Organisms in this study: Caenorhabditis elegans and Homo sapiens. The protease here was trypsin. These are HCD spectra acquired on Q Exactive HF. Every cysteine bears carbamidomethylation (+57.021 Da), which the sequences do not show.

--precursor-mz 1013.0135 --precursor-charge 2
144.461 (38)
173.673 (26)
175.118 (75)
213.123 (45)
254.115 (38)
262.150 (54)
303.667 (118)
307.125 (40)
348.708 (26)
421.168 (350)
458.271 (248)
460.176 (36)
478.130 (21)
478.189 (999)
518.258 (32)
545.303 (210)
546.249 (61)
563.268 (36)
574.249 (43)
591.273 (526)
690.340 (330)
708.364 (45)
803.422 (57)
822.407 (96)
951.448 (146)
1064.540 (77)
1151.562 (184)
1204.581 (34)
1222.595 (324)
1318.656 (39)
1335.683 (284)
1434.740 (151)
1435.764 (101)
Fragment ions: none made
Top hit: unidentified
Neutral mass: 2024.012 Da